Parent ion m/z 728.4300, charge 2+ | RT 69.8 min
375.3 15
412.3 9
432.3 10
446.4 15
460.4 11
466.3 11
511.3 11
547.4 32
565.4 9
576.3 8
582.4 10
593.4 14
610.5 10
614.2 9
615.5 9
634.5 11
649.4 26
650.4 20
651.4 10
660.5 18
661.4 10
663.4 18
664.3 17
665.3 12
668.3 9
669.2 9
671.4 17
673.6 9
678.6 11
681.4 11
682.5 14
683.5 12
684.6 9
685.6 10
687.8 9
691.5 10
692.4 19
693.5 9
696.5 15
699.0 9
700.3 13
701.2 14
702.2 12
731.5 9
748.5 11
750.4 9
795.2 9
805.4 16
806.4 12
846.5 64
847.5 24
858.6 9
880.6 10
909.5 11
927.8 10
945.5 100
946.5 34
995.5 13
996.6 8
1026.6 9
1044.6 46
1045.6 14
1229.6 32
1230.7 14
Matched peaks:
375.3: y3 +SLR
446.4: y4 +A
547.4: y5 +T
660.5: y6 +L
731.5: y7 +A
846.5: y8 +S[+27.9949]
945.5: y9 +V
1044.6: y10 +V
1229.6: y12 +GQ
615.5: y12(2+)
412.3: b4
511.3: b5 +V
610.5: b6 +V
909.5: b9 +S[+27.9949]AL
593.4: b6-NH3
582.4: a6
661.4: y6 iso1
847.5: y8 iso1
946.5: y9 iso1
1045.6: y10 iso1
1230.7: y12 iso1
ID: LIGQVVS[+27.9949]ALTASLR [fairly confident, 90%]
Elemental formula: C64H114N18O20 | Theoretical neutral mass: 1454.8457 Da | Backbone bonds with an ion: 9 of 13 | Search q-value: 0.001 | Neutral mass: 1454.845 Da

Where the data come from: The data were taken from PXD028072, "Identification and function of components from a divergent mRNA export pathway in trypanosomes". Sample: Trypanosoma cruzi Dm28c. Experimental condition: strain: Dm28c; treatment: pull-down bait TcSub2. Enzyme: trypsin. Acquired on LTQ Orbitrap XL ETD. Fragment m/z values are accurate only to about 0.5.